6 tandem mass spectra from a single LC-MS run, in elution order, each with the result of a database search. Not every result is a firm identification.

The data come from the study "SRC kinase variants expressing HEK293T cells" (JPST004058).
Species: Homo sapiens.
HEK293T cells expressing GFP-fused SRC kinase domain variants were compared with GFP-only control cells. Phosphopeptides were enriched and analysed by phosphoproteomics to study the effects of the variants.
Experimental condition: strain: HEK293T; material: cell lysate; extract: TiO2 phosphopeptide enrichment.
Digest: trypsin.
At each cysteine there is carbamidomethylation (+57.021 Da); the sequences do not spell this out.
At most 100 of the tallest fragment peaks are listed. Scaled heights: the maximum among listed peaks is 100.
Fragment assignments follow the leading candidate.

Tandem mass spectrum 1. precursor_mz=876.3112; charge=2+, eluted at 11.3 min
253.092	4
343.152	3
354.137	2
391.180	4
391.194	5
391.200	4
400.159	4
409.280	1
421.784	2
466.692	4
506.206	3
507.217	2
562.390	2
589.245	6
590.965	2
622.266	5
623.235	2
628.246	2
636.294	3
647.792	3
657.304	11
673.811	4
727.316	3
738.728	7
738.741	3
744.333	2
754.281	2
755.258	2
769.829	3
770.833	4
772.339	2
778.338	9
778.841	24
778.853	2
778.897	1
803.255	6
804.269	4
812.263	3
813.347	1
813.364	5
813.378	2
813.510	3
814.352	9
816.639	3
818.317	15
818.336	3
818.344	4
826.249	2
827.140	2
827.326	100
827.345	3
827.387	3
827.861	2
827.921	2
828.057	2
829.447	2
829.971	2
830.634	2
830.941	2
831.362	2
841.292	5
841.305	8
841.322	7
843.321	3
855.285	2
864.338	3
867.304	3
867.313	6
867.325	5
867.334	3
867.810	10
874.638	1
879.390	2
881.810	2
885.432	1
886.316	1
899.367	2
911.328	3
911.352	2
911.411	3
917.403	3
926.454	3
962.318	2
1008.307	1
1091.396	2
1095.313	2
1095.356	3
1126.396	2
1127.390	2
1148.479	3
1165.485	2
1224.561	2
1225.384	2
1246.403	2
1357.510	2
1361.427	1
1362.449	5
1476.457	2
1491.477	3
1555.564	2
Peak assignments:
- y3 +EDK, 391.180
- y4 +D, 506.206
- y7 +PGT[Phospho], 841.292
- y8 +S[Phospho], 1008.307
- y9 +S, 1095.313
- y12 +DHE, 1476.457
- y12^2, 738.728
- y13^2 +F, 812.263
- b3 +KFD, 391.200
- b5 +HE, 657.304
- b6 +S, 744.333
- b7 +S[Phospho], 911.328
- b10 +PGT[Phospho], 1246.403
- b11 +D, 1361.427
- b13^2 +ED, 803.255
- y5-H3PO4, 589.245
- y10-H3PO4, 1126.396
- b6-NH3, 727.316
- b7-H3PO4, 813.347
- b13-H3PO4^2, 754.281
- parent-H3PO4^2, 827.326
- parent-H2O^2, 867.304
- parent-NH3^2, 867.810
- internal DH, 253.092
- internal HES, 354.137
- internal FDH, 400.159
- y10-H3PO4 13C, 1127.390
Peptide: KFDHESS[Phospho]PGT[Phospho]DEDK, very likely

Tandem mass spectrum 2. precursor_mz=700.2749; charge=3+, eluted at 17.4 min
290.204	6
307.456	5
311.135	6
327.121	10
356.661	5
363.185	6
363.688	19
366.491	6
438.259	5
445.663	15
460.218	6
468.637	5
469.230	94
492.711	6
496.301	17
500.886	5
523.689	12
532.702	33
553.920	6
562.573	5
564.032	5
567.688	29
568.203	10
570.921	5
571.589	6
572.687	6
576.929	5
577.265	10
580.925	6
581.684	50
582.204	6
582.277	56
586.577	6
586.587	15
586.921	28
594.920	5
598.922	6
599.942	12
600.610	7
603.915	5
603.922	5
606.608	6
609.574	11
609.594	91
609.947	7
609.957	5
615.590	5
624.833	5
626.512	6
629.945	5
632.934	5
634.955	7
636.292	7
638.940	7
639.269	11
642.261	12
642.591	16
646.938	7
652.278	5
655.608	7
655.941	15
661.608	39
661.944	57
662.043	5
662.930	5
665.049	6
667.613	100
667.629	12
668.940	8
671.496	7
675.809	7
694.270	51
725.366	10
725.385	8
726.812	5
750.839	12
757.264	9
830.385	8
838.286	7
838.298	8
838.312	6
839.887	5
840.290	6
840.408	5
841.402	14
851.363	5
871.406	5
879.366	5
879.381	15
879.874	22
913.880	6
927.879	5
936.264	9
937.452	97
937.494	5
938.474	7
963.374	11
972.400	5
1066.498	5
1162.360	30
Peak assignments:
- y4, 496.301
- y6 +ND, 725.366
- y6^2, 363.185
- y7 +D, 840.408
- y8 +P, 937.452
- y8^2, 469.230
- y9 +E, 1066.498
- y10^2 +P, 582.277
- y12^2 +RT[Phospho], 750.839
- y14^2 +PC, 879.381
- y14^3, 586.587
- b7, 936.264
- b7^2, 468.637
- b9 +PE, 1162.360
- b9^2, 581.684
- y8-H2O^2, 460.218
- y14-H3PO4^2, 830.385
- b7-H3PO4, 838.286
- b9-H3PO4^2, 532.702
- b9-H2O^2, 572.687
- b16-H3PO4^2, 913.880
- parent-H3PO4^3, 667.613
- parent-H2O^3, 694.270
- y14^3 13C, 586.921
Peptide: SSS[Phospho]PCRT[Phospho]PEPDNDAHLR, likely; alternatively S[Phospho]SSPCRT[Phospho]PEPDNDAHLR, long shot; alternatively SS[Phospho]SPCRT[Phospho]PEPDNDAHLR, long shot
The peaks do not settle the modification site.

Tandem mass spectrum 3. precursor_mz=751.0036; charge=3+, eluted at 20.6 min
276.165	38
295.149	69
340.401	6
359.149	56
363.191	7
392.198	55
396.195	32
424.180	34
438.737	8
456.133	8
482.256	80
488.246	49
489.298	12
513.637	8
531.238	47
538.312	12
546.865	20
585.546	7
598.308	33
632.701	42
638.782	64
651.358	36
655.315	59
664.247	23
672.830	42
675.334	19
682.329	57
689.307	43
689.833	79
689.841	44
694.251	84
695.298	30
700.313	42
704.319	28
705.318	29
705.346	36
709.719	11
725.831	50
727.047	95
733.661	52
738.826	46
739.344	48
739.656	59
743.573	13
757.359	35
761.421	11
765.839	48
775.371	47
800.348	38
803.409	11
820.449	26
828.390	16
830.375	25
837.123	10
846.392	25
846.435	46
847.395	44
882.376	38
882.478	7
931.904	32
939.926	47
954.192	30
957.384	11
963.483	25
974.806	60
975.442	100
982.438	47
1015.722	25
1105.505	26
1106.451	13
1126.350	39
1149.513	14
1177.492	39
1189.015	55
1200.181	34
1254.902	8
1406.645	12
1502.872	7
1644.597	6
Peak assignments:
- y2 +TR, 276.165
- y4 +PD, 488.246
- y5^2 +T, 295.149
- y6 +D, 704.319
- y7 +A, 775.371
- y9 +EA, 975.442
- b7, 846.392
- b10^2 +AGS, 531.238
- b12^2 +SQ, 638.782
- b14^2 +EA, 738.826
- b17^2 +ADT, 882.376
- y7-H2O, 757.359
- y8-H2O, 828.390
- y18-NH3^2, 931.904
- b6-H3PO4, 651.358
- b9-H3PO4^2, 438.737
- b10-H3PO4, 963.483
- b10-H3PO4^2, 482.256
- b14-H3PO4^2, 689.833
- b15-NH3^2, 765.839
Peptide: QDKPLS[Phospho]PAGSSQEAADTPDTR, very likely

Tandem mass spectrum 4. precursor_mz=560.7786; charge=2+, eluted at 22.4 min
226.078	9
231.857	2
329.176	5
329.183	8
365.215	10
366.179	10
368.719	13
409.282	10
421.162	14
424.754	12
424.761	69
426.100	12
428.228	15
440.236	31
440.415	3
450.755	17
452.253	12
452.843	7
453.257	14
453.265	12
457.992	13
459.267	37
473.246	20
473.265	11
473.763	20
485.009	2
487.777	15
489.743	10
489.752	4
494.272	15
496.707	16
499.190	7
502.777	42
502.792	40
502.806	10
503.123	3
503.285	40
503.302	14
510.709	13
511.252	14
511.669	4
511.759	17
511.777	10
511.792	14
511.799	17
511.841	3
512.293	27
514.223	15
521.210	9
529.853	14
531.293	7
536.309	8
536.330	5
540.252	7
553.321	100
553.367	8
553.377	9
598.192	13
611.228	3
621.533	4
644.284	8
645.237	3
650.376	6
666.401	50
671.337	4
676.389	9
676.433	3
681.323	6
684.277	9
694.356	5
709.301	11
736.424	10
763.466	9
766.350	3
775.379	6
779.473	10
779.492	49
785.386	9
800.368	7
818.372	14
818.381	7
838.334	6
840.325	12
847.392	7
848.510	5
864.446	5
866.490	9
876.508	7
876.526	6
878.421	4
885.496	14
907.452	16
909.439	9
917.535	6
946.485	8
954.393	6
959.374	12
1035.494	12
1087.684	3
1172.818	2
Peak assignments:
- y3 +HQR, 440.236
- y4 +I, 553.321
- y5 +I, 666.401
- y6 +L, 779.492
- y7 +S[Phospho], 946.485
- b6, 681.323
- b7 +H, 818.381
- y7-H3PO4, 848.510
- y7-H3PO4^2, 424.761
- b7-H2O, 800.368
- parent-H3PO4^2, 511.792
Peptide: SSS[Phospho]LIIHQR, very likely

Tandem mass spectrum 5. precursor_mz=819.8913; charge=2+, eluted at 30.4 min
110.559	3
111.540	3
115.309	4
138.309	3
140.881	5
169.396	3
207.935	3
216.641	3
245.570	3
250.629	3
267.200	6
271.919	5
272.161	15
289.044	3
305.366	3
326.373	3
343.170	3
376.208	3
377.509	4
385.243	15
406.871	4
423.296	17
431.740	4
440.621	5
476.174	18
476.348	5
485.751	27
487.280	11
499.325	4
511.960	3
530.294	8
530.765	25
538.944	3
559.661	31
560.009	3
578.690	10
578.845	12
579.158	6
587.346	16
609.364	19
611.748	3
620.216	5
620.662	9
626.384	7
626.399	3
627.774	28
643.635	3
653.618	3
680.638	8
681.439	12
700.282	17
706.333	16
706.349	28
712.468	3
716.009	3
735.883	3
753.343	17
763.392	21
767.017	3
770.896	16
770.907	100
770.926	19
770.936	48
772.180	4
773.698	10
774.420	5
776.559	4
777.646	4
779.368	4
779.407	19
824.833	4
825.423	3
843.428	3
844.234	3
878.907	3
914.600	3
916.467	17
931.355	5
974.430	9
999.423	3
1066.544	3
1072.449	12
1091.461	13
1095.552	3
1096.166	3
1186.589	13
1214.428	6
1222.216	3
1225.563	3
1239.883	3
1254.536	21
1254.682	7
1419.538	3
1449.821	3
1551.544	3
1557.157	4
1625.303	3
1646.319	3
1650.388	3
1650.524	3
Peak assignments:
- y5, 706.333
- y10, 1254.536
- y10^2, 627.774
- b3 +TAV, 272.161
- b4 +I, 385.243
- b11, 1186.589
- parent-H3PO4^2, 770.907
- internal VIPI, 423.296
Peptide: TAVIPINGS[Phospho]PRT[Phospho]PR, very likely

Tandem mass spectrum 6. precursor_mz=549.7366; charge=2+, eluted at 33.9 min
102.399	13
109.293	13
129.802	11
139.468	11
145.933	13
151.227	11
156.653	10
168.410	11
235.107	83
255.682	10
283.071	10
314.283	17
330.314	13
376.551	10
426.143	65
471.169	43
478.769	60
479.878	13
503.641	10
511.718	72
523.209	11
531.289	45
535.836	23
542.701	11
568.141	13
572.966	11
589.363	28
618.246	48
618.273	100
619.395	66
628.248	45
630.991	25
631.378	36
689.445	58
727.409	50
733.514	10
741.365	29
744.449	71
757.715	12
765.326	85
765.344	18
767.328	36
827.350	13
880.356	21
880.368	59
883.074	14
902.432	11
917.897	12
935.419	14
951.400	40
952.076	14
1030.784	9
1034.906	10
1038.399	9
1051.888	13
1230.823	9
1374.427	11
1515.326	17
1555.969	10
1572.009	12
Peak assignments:
- y4, 618.273
- y5 +F, 765.326
- y6 +D, 880.356
- y7 +A, 951.400
Peptide: FADFTVY[Phospho]R, near certain